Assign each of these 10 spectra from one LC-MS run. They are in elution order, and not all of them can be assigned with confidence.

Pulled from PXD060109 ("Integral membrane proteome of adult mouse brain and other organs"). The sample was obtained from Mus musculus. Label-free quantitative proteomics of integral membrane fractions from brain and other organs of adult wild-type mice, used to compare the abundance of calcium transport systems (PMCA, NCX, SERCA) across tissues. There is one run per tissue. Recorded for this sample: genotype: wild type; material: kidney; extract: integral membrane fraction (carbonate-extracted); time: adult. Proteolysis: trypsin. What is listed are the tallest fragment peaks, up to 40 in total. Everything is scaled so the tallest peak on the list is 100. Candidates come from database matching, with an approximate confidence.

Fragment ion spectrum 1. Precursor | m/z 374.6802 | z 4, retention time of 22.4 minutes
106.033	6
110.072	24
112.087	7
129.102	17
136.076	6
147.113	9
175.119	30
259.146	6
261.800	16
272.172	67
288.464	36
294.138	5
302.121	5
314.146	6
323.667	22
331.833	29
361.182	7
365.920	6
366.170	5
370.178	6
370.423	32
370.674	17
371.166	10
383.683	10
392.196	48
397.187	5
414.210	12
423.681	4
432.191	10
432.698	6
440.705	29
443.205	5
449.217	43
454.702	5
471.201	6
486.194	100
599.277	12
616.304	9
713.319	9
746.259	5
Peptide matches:
* [Formyl]-ERGDINHERGER	0.80
Fragment matches: b4 (486.194), y6++ (392.196), y7++ (449.217), parent-NH3++++ (370.423), y1 (175.119), y7-NH3++ (440.705), Imm-H (110.072), y5++ (323.667), parent-NH3++++ 13C (370.674), y6+++ (261.800), b5 (599.277), b3 (371.166), y6-NH3++ (383.683), b6 (713.319), y3 (361.182), Imm-R-NH3 (112.087), y4++ (259.146), b2 (314.146), parent-H2O++++ (370.178)

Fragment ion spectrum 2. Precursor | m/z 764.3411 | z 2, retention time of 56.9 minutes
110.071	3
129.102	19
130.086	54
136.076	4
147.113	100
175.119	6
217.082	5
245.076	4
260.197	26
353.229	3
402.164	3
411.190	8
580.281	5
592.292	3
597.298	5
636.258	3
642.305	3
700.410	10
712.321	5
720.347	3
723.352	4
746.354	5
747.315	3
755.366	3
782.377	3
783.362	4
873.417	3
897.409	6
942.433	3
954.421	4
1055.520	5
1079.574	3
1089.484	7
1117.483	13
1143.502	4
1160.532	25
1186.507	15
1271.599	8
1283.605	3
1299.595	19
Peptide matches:
* DEPVRDANGYC[Trioxidation]IK	0.90
Modifications: trioxidation on C11; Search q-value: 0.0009; Source protein: Long-chain fatty acid transport protein 2 (Slc27a2, O35488); Protein positions: 404-416; Residues whose order the peaks leave open: D1-E2, P3-R5
Fragment matches: y1 (147.113), y1-NH3 (130.086), y2 (260.197), y1-H2O (129.102), b10 (1117.483), y3 (411.190), b8 (897.409), a2 (217.082), b6 (712.321), b5 (597.298), b2 (245.076), Imm-Y (136.076), b9 (954.421), b7 (783.362), int(PVR) (353.229), y11++ (642.305), a7 (755.366), y11 (1283.605)

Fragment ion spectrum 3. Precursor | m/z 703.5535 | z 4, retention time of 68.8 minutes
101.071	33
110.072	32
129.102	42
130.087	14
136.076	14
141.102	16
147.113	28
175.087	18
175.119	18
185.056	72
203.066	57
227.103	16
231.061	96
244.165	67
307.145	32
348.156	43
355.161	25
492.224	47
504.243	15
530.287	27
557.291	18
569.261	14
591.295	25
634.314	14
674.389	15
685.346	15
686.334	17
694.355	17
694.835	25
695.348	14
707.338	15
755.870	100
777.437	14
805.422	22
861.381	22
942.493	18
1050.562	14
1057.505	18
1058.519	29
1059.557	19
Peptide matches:
* DDADW[Oxidation]AHGDSSQPEQVDHTLVGQC[Carbamidomethyl]K	0.25
* DDADWAH[Oxidation]GDSSQPEQVDHTLVGQC[Carbamidomethyl]K	0.05
Same sequence; the site is what is uncertain.
Fragment matches for the leading candidate: y13++ (755.870), b2 (231.061), a2 (203.066), y4 (492.224), y1-H2O (129.102), Imm-Q (101.071), Imm-H (110.072), y2 (307.145), y1 (147.113), y5 (591.295), int(QPE) (355.161), y7 (805.422), y8 (942.493), y9 (1057.505), int(PE) (227.103), y13+++ (504.243), y12++ (707.338), y11-NH3++ (634.314), y1-NH3 (130.087)

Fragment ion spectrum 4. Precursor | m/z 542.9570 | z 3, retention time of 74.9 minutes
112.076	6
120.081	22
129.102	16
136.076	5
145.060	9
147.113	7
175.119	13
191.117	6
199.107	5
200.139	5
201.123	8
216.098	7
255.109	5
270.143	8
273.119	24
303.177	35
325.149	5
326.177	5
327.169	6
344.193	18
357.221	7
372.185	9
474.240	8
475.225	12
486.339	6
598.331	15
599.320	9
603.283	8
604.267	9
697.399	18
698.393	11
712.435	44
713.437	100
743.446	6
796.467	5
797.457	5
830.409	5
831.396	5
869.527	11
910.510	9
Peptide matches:
* VNRIDVVNLEGN[Deamidated]QR	0.95
Modifications: deamidation on N12; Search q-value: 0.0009; Source protein: Low-density lipoprotein receptor-related protein 2 (Lrp2, A2ARV4); Protein positions: 487-500; Residues whose order the peaks leave open: V1-D5, G11-N12
Fragment matches: y2 (303.177), b6 (697.399), b5 (598.331), y1 (175.119), y4 (475.225), b8 (910.510), y5 (604.267), b7 (796.467), y7 (831.396)

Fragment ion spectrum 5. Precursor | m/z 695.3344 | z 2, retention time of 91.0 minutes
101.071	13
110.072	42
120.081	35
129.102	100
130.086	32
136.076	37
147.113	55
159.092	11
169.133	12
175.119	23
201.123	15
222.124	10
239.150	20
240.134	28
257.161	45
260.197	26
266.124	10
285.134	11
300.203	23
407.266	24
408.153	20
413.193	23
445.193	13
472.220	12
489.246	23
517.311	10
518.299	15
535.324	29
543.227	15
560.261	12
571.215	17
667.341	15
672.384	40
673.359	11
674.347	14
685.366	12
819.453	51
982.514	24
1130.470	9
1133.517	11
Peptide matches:
* KQC[Trioxidation]YFHQFLK	0.90
Modifications: trioxidation on C3; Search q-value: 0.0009; Source protein: Amino acid transporter heavy chain SLC3A1 (Slc3a1, Q91WV7); Protein positions: 270-279; Residues whose order the peaks leave open: K1-Q2
Fragment matches: y1-H2O (129.102), y1 (147.113), y6 (819.453), b2 (257.161), Imm-H (110.072), y5 (672.384), Imm-Y (136.076), Imm-F (120.081), y1-NH3 (130.086), y4 (535.324), b2-NH3 (240.134), y2 (260.197), y3 (407.266), y7 (982.514), int(FHQ) (413.193), b3 (408.153), b2-H2O (239.150), b4 (571.215), y4-NH3 (518.299), Imm-Q (101.071), int(FHQF) (560.261), int(FH) (285.134), y8 (1133.517), int(HQ) (266.124), y4-H2O (517.311), b8 (1130.470)

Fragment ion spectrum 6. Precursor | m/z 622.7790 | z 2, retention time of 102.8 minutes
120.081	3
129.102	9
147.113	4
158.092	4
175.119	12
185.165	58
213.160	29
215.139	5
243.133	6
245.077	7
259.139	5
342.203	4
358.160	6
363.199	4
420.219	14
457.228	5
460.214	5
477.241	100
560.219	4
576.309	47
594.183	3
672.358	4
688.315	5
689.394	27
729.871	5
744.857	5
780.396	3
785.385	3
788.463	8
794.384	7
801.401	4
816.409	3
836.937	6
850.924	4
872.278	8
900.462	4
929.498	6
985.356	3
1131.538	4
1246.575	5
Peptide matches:
* DSDYYN[Ammonia-loss]MLLK	0.30
Fragment matches: y1-H2O (129.102), b7 (872.278), y1 (147.113), b8 (985.356)

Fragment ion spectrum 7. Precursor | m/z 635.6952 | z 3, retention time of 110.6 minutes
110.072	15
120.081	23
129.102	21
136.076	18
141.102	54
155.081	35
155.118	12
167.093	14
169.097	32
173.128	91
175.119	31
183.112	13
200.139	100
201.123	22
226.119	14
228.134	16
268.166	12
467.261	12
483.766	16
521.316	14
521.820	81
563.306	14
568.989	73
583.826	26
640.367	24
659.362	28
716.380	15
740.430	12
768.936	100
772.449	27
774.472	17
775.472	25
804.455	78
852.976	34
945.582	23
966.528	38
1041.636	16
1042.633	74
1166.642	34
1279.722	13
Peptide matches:
* SLPAGSLISLH[Carbamidomethyl]IYALHR	0.75
Fragment matches: y13++ (768.936), a2 (173.128), y14++ (804.455), y15+++ (568.989), int(PA-CO) (141.102), y7 (966.528), y9 (1166.642), y15++ (852.976), int(PA) (169.097), y1 (175.119), y5 (659.362), y6 (772.449), y9++ (583.826), y10++ (640.367), b2 (201.123), Imm-Y (136.076), y7++ (483.766), Imm-H (110.072), int(PAG) (226.119), b2-H2O (183.112), y10 (1279.722), y12++ (740.430)

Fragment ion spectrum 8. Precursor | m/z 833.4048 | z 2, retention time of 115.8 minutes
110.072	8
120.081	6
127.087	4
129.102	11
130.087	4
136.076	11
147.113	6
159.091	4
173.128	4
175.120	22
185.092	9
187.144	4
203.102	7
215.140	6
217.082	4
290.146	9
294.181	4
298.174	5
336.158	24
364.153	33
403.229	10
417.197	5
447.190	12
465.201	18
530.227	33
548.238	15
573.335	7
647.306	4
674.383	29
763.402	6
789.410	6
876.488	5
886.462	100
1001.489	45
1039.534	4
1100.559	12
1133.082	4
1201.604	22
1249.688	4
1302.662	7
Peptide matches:
* C[Trioxidation]VLTTVDPDTGIIDR	0.85
Modifications: trioxidation on C1; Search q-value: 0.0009; Source protein: Mitochondrial amidoxime reducing component 2 (Mtarc2, Q922Q1); Protein positions: 274-288; Residues whose order the peaks leave open: C1-L3, G11-I12
Fragment matches: y8 (886.462), y9 (1001.489), b3 (364.153), y6 (674.383), a3 (336.158), y1 (175.120), y11 (1201.604), b4 (465.201), b5-H2O (548.238), b4-H2O (447.190), y10 (1100.559), y3 (403.229), int(TT-H2O) (185.092), y2 (290.146), y5 (573.335), int(TT) (203.102), y12 (1302.662), int(LT) (215.140), y7 (789.410), int(TTVD) (417.197), int(DT) (217.082), int(LT-CO) (187.144), b6-H2O (647.306)

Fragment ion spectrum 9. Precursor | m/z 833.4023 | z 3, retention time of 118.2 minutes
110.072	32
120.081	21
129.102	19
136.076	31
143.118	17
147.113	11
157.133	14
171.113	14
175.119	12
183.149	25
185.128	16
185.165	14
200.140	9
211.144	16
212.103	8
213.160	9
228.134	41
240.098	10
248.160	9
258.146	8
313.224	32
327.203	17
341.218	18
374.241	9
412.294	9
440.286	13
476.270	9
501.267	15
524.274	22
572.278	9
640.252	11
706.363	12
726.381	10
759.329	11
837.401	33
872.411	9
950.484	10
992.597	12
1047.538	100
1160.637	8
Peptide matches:
* ALEQGMELSGSSM[Oxidation]IPIMTEVETK picked at isotope +1	0.98
Modifications: oxidation on M13; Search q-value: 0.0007; Source protein: V-type proton ATPase 116 kDa subunit a 4 (Atp6v0a4, Q920R6); Protein positions: 338-360; Residues whose order the peaks leave open: A1-L2, E3-E7, S9-I14, T18-E19, V20-E21
Fragment matches: y9 (1047.538), y7 (837.401), y9++ (524.274), y1-H2O (129.102), b2 (185.128), a2 (157.133), y6 (706.363), y1 (147.113), b7 (759.329), y8 (950.484), y2 (248.160), y4 (476.270), b8 (872.411), int(PIMTE) (572.278), int(LSG) (258.146)

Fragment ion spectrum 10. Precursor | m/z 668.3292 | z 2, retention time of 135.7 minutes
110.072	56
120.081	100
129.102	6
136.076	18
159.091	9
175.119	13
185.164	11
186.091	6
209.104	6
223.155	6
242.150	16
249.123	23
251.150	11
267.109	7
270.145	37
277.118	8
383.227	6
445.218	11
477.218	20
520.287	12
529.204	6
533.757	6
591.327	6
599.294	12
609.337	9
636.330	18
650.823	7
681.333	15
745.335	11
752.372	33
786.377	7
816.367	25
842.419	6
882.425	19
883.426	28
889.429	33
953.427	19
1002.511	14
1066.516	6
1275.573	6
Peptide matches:
* [Formyl]-GAILHAFEM[Oxidation]FR	0.85
Modifications: formylation on the N-terminus and oxidation on M9; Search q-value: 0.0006; Source protein: Meprin A subunit alpha (Mep1a, P28825); Protein positions: 92-102; Residues whose order the peaks leave open: G1-I3, F7-F10
Fragment matches: Imm-F (120.081), Imm-H (110.072), b3 (270.145), y7-CH4SO (889.429), y6-CH4SO (752.372), y6 (816.367), int(FE-CO) (249.123), y7++ (477.218), y7 (953.427), parent-CH4SO++ (636.330), a3 (242.150), y5-CH4SO (681.333), y8-CH4SO (1002.511), y1 (175.119), b5 (520.287), y7-CH4SO++ (445.218), y5 (745.335), int(LH) (251.150), int(FE) (277.118), b4 (383.227), b6 (591.327), int(LH-CO) (223.155), y8++ (533.757), y8 (1066.516), int(HA) (209.104)